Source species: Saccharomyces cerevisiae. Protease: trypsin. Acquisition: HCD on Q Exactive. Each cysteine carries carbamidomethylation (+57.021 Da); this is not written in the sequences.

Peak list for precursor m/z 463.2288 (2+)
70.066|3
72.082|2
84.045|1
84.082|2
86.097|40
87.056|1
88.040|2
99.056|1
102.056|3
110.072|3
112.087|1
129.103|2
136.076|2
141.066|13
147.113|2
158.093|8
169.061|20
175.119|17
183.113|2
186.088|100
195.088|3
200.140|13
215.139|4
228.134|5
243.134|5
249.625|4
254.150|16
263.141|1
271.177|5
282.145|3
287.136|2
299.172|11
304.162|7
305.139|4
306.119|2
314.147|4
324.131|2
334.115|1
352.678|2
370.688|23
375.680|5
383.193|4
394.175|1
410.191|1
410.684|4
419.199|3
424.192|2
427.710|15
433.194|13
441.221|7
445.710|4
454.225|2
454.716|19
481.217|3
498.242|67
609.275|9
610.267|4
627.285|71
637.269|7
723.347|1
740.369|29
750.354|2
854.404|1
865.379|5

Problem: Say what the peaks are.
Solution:
- 84.05: imm E-H2O
- 86.10: imm L/I
- 87.06: imm N
- 102.06: imm E
- 110.07: imm H
- 112.09: imm R-NH3
- 158.09: a2
- 169.06: b2-NH3
- 175.12: y1
- 186.09: b2
- 195.09: GH internal
- 200.14: NI-CO internal
- 215.14: IE-CO internal
- 228.13: NI internal
- 243.13: IE internal
- 249.63: y4 2+
- 271.18: a3
- 282.15: b3-NH3
- 287.14: y2-NH3
- 299.17: b3
- 304.16: y2
- 305.14: y5-H2O 2+
- 306.12: EGH-H2O internal
- 314.15: y5 2+
- 324.13: EGH internal
- 370.69: y6 2+
- 419.20: y7-NH3 2+
- 424.19: y3-NH3
- 427.71: y7 2+
- 441.22: y3
- 454.23: p-H2O 2+
- 454.72: p-NH3 2+
- 481.22: y4-NH3
- 498.24: y4
- 609.28: y5-H2O
- 627.29: y5
- 723.35: y6-NH3
- 740.37: y6
- 854.40: y7

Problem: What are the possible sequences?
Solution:
- ANIEGHER [0.99]

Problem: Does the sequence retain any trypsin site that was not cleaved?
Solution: Count: 0.

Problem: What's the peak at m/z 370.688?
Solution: The peak at m/z 370.688 belongs to y6 2+, i.e. the last 6 residues (IEGHER), charge 2+.